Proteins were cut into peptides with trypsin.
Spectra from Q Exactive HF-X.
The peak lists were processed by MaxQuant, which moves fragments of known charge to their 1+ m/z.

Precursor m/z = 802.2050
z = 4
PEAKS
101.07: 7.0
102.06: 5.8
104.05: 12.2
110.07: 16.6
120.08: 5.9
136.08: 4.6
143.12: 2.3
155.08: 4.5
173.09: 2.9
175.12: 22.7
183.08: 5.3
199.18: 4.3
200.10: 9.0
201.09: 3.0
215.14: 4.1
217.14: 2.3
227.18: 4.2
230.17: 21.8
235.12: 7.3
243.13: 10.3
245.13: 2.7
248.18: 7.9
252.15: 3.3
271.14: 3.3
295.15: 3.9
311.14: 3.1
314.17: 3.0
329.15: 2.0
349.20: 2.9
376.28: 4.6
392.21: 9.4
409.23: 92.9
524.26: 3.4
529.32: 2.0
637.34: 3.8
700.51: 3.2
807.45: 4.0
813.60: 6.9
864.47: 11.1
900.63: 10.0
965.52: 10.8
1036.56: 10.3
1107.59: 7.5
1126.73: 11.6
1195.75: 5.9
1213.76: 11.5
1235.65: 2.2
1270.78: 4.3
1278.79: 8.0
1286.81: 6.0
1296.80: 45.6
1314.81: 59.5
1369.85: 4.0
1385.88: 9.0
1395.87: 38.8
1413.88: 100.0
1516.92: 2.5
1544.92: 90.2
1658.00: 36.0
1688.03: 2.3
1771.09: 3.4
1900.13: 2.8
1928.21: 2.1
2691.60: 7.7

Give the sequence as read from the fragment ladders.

The uncharged mass of the precursor at m/z 802.2050 (4+) is 3204.791 Da.

The y-ion series, read from the C-terminus, with a start of 19.018 (water plus a proton):
y1 175.12: +156.10 = R
y3 409.23: +234.11 = a gap (could be A + Y, or F + S, or H + P, in either order)
y4 524.26: +115.03 = D
y5 637.34: +113.08 = L/I
y7 807.45: +170.11 = a gap (could be A + V, or G + L/I, in either order)
y8 864.47: +57.02 = G
y9 965.52: +101.05 = T
y10 1036.56: +71.04 = A
y11 1107.59: +71.03 = A
y12 1235.65: +128.06 = Q
From the last y ion to the intact peptide (MH+): 1970.15 = a stretch that the mass alone does not identify

From a start of one proton (1.007), the b ions read from the N-terminal end:
b2 700.51: +699.50 = a gap (could be K(+229.16) + L/I, after taking off the terminal +229.16, in either order)
b3 813.60: +113.09 = L/I
b4 900.63: +87.03 = S
b6 1126.73: +226.10 = a gap (could be E + P, in either order)
b7 1213.76: +87.03 = S
b8 1314.81: +101.05 = T
b9 1413.88: +99.07 = V
b10 1544.92: +131.04 = M
b11 1658.00: +113.08 = L/I
b12 1771.09: +113.09 = L/I
b13 1900.13: +129.04 = E

From b 1900.13, y 1235.65 and the neutral mass: 71.03 = A

So far the sequence reads {699.50}LS{226.10}STVMLLEAQAATG{170.11}LD{234.11}R, with masses in place of the unread parts. L is written for L/I.

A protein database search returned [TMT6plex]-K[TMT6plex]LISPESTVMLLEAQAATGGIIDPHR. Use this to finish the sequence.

- [TMT6plex]-K[TMT6plex]L: calculated 699.505, observed 699.50
- PE: calculated 226.095, observed 226.10
- GI: calculated 170.106, observed 170.11
- PH: calculated 234.112, observed 234.11
Calculated mass 3204.795 Da; observed 3204.791 Da.

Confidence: confident, 99%
Matched peaks:
| m/z | ion |
|---|---|
| 101.07 | immonium Q |
| 102.06 | immonium E |
| 104.05 | immonium M |
| 110.07 | immonium H |
| 155.08 | int AT-H2O |
| 173.09 | int AT |
| 175.12 | y1+ |
| 183.08 | int EA-H2O |
| 199.18 | int LI-CO |
| 200.10 | int AQ |
| 201.09 | int EA |
| 215.14 | int LE-CO |
| 217.14 | int ML-CO |
| 227.18 | int LI |
| 230.17 | cleaved tag |
| 235.12 | int PH |
| 243.13 | int LE |
| 245.13 | int ML |
| 271.14 | int AQA |
| 295.15 | y2-NH3+ |
| 311.14 | int EAQ-H2O |
| 314.17 | int LEA |
| 329.15 | int EAQ |
| 392.21 | y3-NH3+ |
| 409.23 | y3+ |
| 524.26 | y4+ |
| 637.34 | y5+ |
| 700.51 | b2+ |
| 807.45 | y7+ |
| 813.60 | b3+ |
| 864.47 | y8+ |
| 900.63 | b4+ |
| 965.52 | y9+ |
| 1036.56 | y10+ |
| 1107.59 | y11+ |
| 1126.73 | b6+ |
| 1195.75 | b7-H2O+ |
| 1213.76 | b7+ |
| 1235.65 | y12+ |
| 1286.81 | a8+ |
| 1296.80 | b8-H2O+ |
| 1314.81 | b8+ |
| 1385.88 | a9+ |
| 1395.87 | b9-H2O+ |
| 1413.88 | b9+ |
| 1516.92 | a10+ |
| 1544.92 | b10+ |
| 1658.00 | b11+ |
| 1771.09 | b12+ |
| 1900.13 | b13+ |